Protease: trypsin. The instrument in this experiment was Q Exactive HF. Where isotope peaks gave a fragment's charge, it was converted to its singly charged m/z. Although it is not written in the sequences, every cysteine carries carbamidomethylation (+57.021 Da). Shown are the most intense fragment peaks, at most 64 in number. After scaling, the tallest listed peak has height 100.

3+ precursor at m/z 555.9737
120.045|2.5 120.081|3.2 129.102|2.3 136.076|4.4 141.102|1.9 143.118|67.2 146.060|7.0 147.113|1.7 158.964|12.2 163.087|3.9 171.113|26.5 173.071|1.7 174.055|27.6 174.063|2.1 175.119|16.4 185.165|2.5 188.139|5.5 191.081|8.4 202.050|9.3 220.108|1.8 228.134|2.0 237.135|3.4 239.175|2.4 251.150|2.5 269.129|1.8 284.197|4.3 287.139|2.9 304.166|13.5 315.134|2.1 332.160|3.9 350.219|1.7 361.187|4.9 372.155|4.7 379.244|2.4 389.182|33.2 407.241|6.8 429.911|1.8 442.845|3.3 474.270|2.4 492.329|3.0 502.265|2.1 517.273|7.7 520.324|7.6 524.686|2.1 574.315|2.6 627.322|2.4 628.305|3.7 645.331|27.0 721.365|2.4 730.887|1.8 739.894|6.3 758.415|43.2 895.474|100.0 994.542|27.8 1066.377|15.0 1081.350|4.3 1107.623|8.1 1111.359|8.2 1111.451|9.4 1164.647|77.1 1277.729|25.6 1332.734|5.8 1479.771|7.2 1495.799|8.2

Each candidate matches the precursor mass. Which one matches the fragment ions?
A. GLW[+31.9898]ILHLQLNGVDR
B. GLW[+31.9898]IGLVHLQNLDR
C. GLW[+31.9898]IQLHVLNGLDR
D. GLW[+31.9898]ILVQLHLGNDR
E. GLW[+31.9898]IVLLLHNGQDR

B. The b and y ion matches total 7 for A, 13 for B, 7 for C, 7 for D and 7 for E.

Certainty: 90%
Assignments: 895.474 [y7]; 1164.647 [y10]; 143.118 [a2]; 758.415 [y6]; 389.182 [b3]; 994.542 [y8]; 645.331 [y5]; 171.113 [b2]; 1277.729 [y11]; 175.119 [y1]; 304.166 [int LW[+31.9898]-CO]; 1495.799 [y12]; 1107.623 [y9]; 517.273 [y4]; 407.241 [int GLVH]; 739.894 [y12-NH3++]; 361.187 [a3]; 284.197 [int IGL]; 332.160 [int LW[+31.9898]]; 628.305 [y5-NH3]; 237.135 [int VH]; 574.315 [y10-NH3++]; 251.150 [int HL]; 474.270 [a4]; 627.322 [y5-H2O]; 502.265 [b4]; 228.134 [int NL]; 350.219 [int LVH]